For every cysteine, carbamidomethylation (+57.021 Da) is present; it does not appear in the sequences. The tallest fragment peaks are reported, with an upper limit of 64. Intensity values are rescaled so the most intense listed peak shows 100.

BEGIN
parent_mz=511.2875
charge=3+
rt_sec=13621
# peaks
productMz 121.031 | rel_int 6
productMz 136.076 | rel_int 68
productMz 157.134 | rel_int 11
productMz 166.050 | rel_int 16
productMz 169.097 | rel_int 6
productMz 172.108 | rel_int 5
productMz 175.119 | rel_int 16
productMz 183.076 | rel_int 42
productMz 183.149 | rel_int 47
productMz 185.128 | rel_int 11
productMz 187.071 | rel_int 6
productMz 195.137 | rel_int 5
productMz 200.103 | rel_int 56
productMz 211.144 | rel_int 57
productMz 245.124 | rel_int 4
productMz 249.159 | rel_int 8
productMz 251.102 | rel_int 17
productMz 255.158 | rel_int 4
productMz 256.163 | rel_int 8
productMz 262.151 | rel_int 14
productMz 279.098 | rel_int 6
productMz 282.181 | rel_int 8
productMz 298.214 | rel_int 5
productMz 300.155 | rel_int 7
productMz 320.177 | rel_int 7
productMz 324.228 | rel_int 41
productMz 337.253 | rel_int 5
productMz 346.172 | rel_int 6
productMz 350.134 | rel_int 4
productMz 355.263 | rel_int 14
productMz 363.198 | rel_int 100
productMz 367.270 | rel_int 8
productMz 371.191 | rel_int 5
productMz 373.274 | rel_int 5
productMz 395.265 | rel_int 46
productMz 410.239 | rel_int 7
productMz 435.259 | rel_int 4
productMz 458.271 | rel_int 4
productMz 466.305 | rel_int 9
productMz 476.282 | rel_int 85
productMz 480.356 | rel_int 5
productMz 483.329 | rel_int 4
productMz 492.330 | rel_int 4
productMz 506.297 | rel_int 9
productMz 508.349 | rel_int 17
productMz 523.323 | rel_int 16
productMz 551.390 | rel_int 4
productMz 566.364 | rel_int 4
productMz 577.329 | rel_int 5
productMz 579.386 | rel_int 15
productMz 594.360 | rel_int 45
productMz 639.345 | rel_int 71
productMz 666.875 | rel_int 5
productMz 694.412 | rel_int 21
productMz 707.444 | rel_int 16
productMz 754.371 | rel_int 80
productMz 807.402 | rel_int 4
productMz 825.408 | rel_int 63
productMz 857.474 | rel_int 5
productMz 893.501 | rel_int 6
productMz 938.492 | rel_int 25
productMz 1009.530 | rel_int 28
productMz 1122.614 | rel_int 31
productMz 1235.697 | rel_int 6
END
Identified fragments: y_1 +R (175.119); y_2 +S (262.151); y_3 +T (363.198); y_4 +I (476.282); y_5 +Y (639.345); y_5(2+) (320.177); y_6 +D (754.371); y_7 +A (825.408); y_8 +L (938.492); y_9 +A (1009.530); y_10 +L (1122.614); y_11 +L (1235.697); y_12(2+) +P (666.875); b_2 +AQ (200.103); b_4 +PL (410.239); b_5 +L (523.323); b_6 +A (594.360); b_7 +L (707.444); b_9 +AD (893.501); y_2-NH3 (245.124); y_3-NH3 (346.172); y_4-H2O (458.271); y_7-H2O (807.402); b_2-NH3 (183.076); b_5-NH3 (506.297); b_6-NH3 (577.329); a_2 (172.108); a_6 (566.364); int(LA-CO) (157.134); int(PL-CO) (183.149); int(LA) (185.128); int(AD) (187.071); int(PL) (211.144); int(DY-CO) (251.102); int(ALA) (256.163); int(DY) (279.098); int(LLA) (298.214); int(LAD) (300.155); int(PLL) (324.228); int(ADY) (350.134); int(ALAD) (371.191); int(PLLA) (395.265); int(PLLAL) (508.349); int(PLLALA) (579.386); Imm-Y (136.076)
Interpretation: AQPLLALADYITSR
Probability: 0.99
PTMs: none
Chemical formula: C69H114N18O21
Mass error: +0.1 ppm
Share of listed intensity explained: 89%
Precursor neutral mass: 1530.841 Da
Order not fixed by the main ion series: A1-Q2

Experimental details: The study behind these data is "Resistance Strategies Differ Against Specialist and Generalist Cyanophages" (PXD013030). Sample details: organism: Synechococcus; treatment: cyanophage infection. Digest: trypsin. Run on Q Exactive, fragmented with HCD.